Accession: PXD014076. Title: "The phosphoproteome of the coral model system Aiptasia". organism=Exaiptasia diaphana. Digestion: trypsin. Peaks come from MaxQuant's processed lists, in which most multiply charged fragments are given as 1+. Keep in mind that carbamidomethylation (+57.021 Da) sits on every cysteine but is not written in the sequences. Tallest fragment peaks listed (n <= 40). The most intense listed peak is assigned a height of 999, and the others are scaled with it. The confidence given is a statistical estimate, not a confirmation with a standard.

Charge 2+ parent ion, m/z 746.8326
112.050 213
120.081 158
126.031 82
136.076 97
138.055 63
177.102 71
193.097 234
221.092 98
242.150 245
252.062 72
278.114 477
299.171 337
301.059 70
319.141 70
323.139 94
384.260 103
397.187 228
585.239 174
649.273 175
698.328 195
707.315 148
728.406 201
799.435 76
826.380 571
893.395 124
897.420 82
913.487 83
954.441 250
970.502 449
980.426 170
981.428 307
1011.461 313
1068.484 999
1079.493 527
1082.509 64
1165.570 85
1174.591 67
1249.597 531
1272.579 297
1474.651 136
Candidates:
1. GYGFGGGAGALTRT(+79.97)Q [probable]
2. GYGFGGGAGALT(+79.97)RTQ [unlikely]
Same sequence; the site is what is uncertain.
Elemental formula: C61H94N19O23P | Precursor error: -0.1 ppm | Explained intensity: 62% | Cleavages seen: 10 of 14 | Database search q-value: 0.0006 | Taxon: Exaiptasia diaphana | Observed mass: 1491.651 Da
Fragment assignments, assuming the first: y4 585.239; y5 +L 698.328; y7 +GA 826.380; y8 +A 897.420; y9 +G 954.441; y10 +G 1011.461; y11 +G 1068.484; y13 +GF 1272.579; b2 +GY 221.092; b3 +G 278.114; b13 1165.570; y7-H3PO4 728.406; y8-H3PO4 799.435; y10-H3PO4 913.487; y11-H3PO4 970.502; y13-H3PO4 1174.591; b8-H2O 649.273; a2 193.097; int. GAL 242.150; int. GFGG 319.141; imm(F) 120.081; imm(Y) 136.076